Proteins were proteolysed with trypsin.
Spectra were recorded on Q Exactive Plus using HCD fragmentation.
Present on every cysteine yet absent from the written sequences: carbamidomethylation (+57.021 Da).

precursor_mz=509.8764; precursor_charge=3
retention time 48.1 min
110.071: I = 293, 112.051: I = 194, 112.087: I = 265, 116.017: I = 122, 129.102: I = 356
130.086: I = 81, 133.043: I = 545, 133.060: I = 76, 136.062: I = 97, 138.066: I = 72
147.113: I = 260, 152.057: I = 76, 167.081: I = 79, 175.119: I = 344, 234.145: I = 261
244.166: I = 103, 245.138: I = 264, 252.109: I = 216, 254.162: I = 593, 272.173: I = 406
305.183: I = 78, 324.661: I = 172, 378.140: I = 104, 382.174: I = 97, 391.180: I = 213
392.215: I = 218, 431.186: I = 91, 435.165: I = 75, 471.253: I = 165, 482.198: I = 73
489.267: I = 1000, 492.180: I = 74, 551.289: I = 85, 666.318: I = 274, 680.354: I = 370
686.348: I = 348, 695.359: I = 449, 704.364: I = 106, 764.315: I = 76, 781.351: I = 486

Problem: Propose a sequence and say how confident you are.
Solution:
#1 RPIS[+79.9663]DDDCPSASK (high, 99%)

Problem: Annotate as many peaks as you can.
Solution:
m/z 112.087: Imm-R-NH3
m/z 129.102: y1-H2O
m/z 130.086: y1-NH3
m/z 133.043: Imm-C(cam)
m/z 147.113: y1
m/z 175.119: b3-H2O(2+)
m/z 234.145: y2
m/z 245.138: y5(2+)
m/z 254.162: b2
m/z 305.183: y3
m/z 378.140: int PIS[+79.9663]
m/z 391.180: b7-H3PO4(2+)
m/z 392.215: y4
m/z 471.253: y5-H2O
m/z 489.267: y5
m/z 551.289: b5-H3PO4
m/z 666.318: b6-H3PO4
m/z 764.315: precursor(2+)
m/z 781.351: b7-H3PO4

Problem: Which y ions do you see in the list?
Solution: y1, y2, y3, y4 and y5.

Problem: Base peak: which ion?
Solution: That peak, m/z 489.267, is y5: the last 5 residues (PSASK), charge 1+.

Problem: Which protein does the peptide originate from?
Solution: E3 ubiquitin-protein ligase UHRF2 (UHRF2, Q96PU4), residues 664 to 676.